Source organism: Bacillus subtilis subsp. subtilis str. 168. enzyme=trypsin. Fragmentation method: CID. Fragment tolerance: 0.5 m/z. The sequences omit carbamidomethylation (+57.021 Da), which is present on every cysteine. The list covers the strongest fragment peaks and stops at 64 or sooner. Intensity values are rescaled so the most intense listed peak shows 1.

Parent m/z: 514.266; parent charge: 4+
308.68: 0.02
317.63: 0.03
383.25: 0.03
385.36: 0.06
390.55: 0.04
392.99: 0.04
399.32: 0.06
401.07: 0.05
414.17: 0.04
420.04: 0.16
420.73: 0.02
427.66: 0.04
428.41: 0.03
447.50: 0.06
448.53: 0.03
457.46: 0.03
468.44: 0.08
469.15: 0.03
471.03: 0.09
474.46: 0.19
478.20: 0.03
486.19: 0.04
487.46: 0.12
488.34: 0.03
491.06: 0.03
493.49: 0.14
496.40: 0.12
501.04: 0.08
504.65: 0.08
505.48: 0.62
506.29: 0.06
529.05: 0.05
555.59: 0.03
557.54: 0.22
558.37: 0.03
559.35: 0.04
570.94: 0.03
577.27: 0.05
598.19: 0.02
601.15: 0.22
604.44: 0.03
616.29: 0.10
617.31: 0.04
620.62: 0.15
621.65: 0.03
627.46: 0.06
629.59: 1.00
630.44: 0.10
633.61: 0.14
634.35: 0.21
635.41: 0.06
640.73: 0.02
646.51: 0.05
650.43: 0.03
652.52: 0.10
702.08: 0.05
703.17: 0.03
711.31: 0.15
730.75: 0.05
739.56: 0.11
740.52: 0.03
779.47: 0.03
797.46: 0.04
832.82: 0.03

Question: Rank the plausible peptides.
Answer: VGSFDAGYGSGYLARIVGHK
Estimated probability: 99%
Not ruled out: none

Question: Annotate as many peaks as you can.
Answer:
| m/z | ion |
|---|---|
| 420.04 | y12³⁺ |
| 471.03 | b10²⁺ |
| 474.46 | y13³⁺ |
| 493.49 | y14³⁺ |
| 557.54 | y10²⁺ |
| 577.27 | b6 |
| 601.15 | y11²⁺ |
| 616.29 | b7-H2O |
| 617.31 | b7-H2O+i |
| 629.59 | y12²⁺ |
| 633.61 | y18³⁺ |
| 634.35 | b7 |
| 635.41 | b7+i |
| 652.52 | y19³⁺ |
| 711.31 | y13²⁺ |
| 739.56 | y14²⁺ |
| 797.46 | b8 |

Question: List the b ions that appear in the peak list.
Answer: b6, b7, b8 and b10.

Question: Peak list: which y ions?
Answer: y10, y11, y12, y13, y14, y18 and y19.

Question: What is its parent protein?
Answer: 1,4-dihydroxy-2-naphthoyl-CoA synthase (menB, P23966), residues 145 to 164.

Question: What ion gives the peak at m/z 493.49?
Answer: m/z 493.49 is labelled y14³⁺, which refers to the last 14 residues (GYGSGYLARIVGHK), charge 3+.